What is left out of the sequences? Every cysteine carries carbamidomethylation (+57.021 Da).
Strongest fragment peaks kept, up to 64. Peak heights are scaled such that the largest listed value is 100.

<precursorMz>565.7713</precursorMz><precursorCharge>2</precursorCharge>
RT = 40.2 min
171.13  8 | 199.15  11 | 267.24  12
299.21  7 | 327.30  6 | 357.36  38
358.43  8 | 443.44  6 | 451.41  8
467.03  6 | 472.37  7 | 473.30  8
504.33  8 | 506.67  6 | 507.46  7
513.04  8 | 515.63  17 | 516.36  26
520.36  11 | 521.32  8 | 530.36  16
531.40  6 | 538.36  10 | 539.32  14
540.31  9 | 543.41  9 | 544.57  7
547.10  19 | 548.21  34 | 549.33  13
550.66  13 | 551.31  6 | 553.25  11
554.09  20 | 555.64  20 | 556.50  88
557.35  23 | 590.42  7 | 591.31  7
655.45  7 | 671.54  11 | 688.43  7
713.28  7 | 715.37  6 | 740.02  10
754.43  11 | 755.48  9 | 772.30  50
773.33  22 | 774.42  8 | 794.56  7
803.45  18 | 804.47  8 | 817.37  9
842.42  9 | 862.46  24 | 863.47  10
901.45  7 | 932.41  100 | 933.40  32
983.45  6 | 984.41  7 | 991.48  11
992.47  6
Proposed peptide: VVDEQSYYK (0.99)
Mods: none; Molecular formula: C51H75N11O18; Mass error: -1.0 ppm; Explained intensity: 34%; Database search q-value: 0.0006; Observed mass: 1129.528 Da; Stretches of unproven order: Q5-S6
Ions assigned: a2 (171.13) | b2 (199.15) | y3 (473.30) | y8++ (516.36) | b5-H2O (553.25) | parent-H2O++ (556.50) | y5 (688.43) | b7-H2O (803.45) | y6 (817.37) | y7 (932.41) | y7 M+1 (933.40) | b8 (984.41)

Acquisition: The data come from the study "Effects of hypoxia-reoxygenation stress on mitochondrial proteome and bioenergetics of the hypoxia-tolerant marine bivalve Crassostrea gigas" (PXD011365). Species sampled: Magallana gigas. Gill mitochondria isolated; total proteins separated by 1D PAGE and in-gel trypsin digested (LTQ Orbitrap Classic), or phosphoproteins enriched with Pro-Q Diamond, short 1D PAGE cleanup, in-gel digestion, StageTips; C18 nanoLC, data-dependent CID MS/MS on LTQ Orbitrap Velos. Recorded for this sample: material: gill mitochondria; extract: phosphoprotein-enriched mitochondrial proteins. The sample was digested using trypsin. Ion dissociation was performed by CID. Fragment tolerance: 0.5 m/z.